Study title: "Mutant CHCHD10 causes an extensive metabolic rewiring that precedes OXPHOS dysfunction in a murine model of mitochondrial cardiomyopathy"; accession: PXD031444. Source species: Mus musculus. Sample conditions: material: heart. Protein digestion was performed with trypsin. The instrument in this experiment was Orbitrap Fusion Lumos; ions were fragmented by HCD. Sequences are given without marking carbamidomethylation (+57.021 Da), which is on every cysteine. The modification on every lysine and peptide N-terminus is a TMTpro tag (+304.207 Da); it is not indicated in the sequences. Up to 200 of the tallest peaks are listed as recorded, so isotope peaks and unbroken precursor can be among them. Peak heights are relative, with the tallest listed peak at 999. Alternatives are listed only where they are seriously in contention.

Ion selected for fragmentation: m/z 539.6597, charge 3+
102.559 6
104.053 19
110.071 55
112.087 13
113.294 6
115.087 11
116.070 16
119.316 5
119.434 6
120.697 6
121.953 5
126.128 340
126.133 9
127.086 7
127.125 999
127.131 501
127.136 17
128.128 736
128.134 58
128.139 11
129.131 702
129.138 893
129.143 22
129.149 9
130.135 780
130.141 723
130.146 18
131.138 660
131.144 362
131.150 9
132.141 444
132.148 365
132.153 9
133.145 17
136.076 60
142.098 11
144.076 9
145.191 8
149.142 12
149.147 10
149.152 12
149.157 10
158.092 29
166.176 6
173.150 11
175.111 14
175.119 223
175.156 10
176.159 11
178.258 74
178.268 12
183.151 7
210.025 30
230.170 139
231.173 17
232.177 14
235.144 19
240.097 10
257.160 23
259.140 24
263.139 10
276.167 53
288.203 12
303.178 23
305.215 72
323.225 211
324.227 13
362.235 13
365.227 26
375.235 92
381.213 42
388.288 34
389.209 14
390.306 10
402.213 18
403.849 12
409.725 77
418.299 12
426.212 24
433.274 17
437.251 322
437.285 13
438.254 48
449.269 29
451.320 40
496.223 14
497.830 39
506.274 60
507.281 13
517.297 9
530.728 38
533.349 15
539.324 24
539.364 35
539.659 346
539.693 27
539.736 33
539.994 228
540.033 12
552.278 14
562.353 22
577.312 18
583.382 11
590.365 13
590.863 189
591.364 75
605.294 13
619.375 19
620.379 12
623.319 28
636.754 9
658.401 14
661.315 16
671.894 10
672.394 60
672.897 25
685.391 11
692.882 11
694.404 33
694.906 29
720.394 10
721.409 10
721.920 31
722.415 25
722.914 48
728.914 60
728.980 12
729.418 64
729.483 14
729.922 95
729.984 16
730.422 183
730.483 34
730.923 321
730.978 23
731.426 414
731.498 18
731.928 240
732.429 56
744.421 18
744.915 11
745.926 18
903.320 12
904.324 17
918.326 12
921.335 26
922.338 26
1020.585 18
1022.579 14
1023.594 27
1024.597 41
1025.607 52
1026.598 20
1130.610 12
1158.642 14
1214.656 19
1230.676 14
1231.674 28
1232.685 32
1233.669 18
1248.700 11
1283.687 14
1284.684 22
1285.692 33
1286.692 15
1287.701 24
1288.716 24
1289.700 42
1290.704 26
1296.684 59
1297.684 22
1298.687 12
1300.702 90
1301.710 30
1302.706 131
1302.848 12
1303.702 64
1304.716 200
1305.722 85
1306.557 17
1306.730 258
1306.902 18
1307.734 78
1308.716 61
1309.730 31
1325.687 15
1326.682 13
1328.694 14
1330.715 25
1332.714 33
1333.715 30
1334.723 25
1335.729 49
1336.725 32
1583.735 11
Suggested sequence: GSLKADYVR, 99%
Mass error: +1.8 ppm
Intensity explained: 63%
Backbone bonds with an ion: 8 of 8
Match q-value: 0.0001
From protein: Myosin regulatory light chain 2, ventricular/cardiac muscle isoform (Myl2, P51667)
Position in protein: 112-120
Taxon: Mus musculus
Residues the ladder does not order: none
Peak identities: y1 at 175.119 | y3 at 437.251 | y4 at 552.278 | y5 at 623.319 | b1 at 362.235 | b2 at 449.269 | b3 at 562.353 | b4++ at 497.830 | b5++ at 533.349 | b6++ at 590.863 | b7++ at 672.394 | y1-NH3 at 158.092 | y2-NH3 at 257.160 | precursor+++ at 539.659 | int KAD at 619.375 | R-NH3 immonium at 112.087 | Y immonium at 136.076 | whole tag at 305.215 | reporter ion at 126.128 | reporter ion at 126.133 | reporter ion at 127.125 | reporter ion at 127.131 | reporter ion at 127.136 | reporter ion at 128.128 | reporter ion at 128.134 | reporter ion at 128.139 | reporter ion at 129.131 | reporter ion at 129.138 | reporter ion at 129.143 | reporter ion at 130.135 | reporter ion at 130.141 | reporter ion at 130.146 | reporter ion at 131.138 | reporter ion at 131.144 | reporter ion at 131.150 | reporter ion at 132.141 | reporter ion at 132.148 | reporter ion at 132.153 | reporter ion at 133.145 | y3 isotope at 438.254 | precursor+++ isotope at 539.994 | b6++ isotope at 591.364 | int KAD isotope at 620.379 | b7++ isotope at 672.897